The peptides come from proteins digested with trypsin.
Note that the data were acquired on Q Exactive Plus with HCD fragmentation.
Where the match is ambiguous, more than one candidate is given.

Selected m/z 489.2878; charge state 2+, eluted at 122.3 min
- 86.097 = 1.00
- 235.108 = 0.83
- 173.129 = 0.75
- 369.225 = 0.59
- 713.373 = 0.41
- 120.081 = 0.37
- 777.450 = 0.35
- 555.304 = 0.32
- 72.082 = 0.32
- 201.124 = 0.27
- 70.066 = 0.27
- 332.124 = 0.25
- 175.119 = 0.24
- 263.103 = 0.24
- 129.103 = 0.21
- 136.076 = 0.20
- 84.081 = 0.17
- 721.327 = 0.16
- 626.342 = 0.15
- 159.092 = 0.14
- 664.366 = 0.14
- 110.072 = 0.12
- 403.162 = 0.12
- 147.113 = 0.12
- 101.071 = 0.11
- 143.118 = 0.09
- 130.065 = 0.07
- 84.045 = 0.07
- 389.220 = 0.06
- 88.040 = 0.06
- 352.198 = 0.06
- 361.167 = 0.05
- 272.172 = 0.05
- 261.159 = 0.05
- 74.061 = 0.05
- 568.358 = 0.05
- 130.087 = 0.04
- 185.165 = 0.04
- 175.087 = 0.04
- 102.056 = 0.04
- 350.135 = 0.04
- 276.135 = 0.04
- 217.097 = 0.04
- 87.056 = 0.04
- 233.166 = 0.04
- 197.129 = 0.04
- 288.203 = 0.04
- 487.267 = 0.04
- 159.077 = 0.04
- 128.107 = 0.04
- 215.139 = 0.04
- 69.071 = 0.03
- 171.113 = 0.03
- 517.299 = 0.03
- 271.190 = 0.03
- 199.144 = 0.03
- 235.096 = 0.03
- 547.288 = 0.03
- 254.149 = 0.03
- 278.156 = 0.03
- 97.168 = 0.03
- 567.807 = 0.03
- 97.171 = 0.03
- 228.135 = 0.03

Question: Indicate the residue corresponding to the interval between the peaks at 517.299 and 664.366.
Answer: Taking the difference yields 147.067, in agreement with phenylalanine (F), residue mass 147.068.

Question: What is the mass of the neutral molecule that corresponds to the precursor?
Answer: Evaluating 2 × (m/z − 1.00728) gives 976.561 Da.

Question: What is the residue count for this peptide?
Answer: 8 residues long.

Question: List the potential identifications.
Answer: TVIFQLEK
Confidence in the match: 0.98

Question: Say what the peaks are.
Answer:
* 72.08 = immonium V
* 74.06 = a1
* 84.05 = immonium E-H2O
* 84.08 = immonium K-NH3
* 86.10 = immonium L/I
* 101.07 = immonium Q
* 102.06 = immonium E
* 120.08 = immonium F
* 129.10 = y1-H2O
* 130.09 = y1-NH3
* 147.11 = y1
* 173.13 = a2
* 201.12 = b2
* 389.22 = int. IFQ
* 517.30 = y4
* 664.37 = y5
* 777.45 = y6

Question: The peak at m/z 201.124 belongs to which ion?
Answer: The ion b2 accounts for m/z 201.124: the first 2 residues (TV), charge 1+.